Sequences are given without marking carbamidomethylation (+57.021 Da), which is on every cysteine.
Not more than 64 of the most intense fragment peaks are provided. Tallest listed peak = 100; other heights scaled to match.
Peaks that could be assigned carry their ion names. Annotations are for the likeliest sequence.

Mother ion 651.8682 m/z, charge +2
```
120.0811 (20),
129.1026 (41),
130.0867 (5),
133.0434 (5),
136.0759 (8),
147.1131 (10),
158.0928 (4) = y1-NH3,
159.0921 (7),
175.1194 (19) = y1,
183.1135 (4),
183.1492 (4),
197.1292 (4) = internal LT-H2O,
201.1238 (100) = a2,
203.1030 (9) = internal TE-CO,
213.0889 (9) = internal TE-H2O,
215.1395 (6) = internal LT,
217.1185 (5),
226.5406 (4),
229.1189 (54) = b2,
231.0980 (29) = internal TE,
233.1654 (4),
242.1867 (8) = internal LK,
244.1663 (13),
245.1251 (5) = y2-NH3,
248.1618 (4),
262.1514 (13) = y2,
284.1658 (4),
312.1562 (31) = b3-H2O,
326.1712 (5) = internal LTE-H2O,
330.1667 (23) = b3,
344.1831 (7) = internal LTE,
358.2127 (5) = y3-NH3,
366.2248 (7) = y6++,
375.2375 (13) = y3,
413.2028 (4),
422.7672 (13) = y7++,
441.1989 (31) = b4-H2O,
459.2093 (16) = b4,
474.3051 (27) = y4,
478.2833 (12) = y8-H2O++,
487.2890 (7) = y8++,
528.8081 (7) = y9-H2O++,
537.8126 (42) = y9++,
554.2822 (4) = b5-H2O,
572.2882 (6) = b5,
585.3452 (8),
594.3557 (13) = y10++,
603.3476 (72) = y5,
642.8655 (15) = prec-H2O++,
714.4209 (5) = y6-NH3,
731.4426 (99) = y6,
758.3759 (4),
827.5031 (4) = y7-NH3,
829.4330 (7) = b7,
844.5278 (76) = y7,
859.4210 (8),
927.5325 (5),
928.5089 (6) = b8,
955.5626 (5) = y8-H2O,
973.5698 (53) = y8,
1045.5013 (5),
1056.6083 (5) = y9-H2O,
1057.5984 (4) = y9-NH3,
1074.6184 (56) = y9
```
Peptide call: DLTELKEVISR
Est. probability: 99%
Formula: C56H99N15O20 | Calculated mass: 1301.7191 Da | Error: +2.1 ppm | Matched intensity: 84% | Cleavages seen: 10 of 10 | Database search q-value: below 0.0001 | Source protein: Response regulator with CheY-like receiver, AAA-type ATPase, and DNA-binding domains (Ferpe_1792, H9UEA2) | Species: Fervidobacterium pennivorans | Termini: one end was not made by the enzyme

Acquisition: Sample: Fervidobacterium pennivorans DSM 9078. Sample details: strain: DSM 9078; genome: CP003260. Protease used: trypsin. The measurements were made on Orbitrap Exploris 480.